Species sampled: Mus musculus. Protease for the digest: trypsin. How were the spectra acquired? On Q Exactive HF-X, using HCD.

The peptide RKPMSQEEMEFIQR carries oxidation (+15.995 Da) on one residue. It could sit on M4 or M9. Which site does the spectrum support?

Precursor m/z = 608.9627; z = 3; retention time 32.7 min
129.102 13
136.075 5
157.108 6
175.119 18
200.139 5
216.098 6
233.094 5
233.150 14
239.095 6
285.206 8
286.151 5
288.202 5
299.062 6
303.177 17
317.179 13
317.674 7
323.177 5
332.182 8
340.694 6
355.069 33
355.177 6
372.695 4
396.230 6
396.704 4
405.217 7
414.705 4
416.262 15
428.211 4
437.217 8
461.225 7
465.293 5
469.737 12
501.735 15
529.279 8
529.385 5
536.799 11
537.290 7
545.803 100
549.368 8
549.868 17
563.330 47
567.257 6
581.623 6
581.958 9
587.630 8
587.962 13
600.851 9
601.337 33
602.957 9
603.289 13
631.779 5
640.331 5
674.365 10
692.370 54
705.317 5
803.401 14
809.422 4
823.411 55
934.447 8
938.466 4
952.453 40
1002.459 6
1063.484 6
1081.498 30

Assigned site M4: RKPM[+15.9949]SQEEMEFIQR. With the modification on M4 there is a fit to y6 at 823.411, y7 at 952.453 and y8 at 1081.498; with it on M9 there is not.

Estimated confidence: almost certain
Peak assignments: 823.411: y6, 692.370: y5, 563.330: y4, 952.453: y7, 1081.498: y8, 175.119: y1, 303.177: y2, 416.262: y3, 501.735: b8++, 603.289: parent-NH3+++, 587.962: parent-CH4SO+++ isotope, 674.365: y5-H2O, 602.957: parent-H2O+++, 437.217: b7++, 285.206: b2, 587.630: parent-CH4SO+++, 934.447: y7-H2O, 157.108: y1-H2O, 216.098: int. SQ, 1002.459: b8, 567.257: b9++, 1063.484: y8-H2O, 631.779: b10++, 705.317: b11++, 286.151: y2-NH3, 465.293: b4-CH4SO, 809.422: b7-CH4SO, 428.211: b7-H2O++, 372.695: b6++, 938.466: b8-CH4SO